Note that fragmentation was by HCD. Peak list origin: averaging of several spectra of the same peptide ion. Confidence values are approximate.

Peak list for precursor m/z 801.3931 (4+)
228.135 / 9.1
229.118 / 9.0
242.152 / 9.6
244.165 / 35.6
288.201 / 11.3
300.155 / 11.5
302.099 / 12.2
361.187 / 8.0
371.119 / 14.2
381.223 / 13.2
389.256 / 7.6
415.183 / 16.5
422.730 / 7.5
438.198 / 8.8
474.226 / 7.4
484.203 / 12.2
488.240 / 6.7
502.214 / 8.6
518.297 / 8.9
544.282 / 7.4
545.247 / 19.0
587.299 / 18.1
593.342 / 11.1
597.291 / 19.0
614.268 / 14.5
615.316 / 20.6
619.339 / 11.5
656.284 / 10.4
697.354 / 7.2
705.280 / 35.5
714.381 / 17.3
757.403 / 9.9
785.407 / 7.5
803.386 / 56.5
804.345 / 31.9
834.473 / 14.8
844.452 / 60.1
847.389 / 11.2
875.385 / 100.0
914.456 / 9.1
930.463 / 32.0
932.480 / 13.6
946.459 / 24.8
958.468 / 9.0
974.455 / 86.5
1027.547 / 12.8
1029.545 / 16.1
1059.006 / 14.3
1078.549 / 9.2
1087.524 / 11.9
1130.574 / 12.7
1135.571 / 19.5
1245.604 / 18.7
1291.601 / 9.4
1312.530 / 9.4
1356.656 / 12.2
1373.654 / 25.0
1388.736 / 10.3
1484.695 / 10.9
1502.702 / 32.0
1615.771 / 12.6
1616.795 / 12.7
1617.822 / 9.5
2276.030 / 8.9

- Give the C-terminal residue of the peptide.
  K, lysine.

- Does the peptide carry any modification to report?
  Yep: carbamidomethylation on C3 and carbamidomethylation on C5.

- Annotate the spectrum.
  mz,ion
244.165,y2+ +PK
381.223,y3+ +H
615.316,y5+ +FS
714.381,y6+ +V
930.463,y8+ +SE
1029.545,y9+ +V
1130.574,y10+ +T
1245.604,y11+ +D
1373.654,y12+ +Q
1502.702,y13+ +E
1615.771,y14+ +I
545.247,b4+
705.280,b5+ +C[+57.0215]
804.345,b6+ +V
875.385,b7+ +A
438.198,b7++
974.455,b8+ +V
1087.524,b9+ +I
544.282,b9++
697.354,y6-NH3+
1356.656,y12-NH3+
1484.695,y13-H2O+
847.389,a7+
946.459,a8+
229.118,internal EV
300.155,internal GEL
1616.795,y14+ iso1
1617.822,y14+ iso2

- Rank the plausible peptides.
  RIC[+57.0215]DC[+57.0215]VAVISNGELIEQDTVSEVFSHPK
Match probability: 99%
Runners-up: nothing close

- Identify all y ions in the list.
  y2, y3, y5, y6, y8, y9, y10, y11, y12, y13 and y14.

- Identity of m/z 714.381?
  mz=714.381; ion=y6+; description=the last 6 residues (VFSHPK), charge 1+

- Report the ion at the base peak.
  The m/z 875.385 peak is b7+, meaning the first 7 residues (RICDCVA), charge 1+.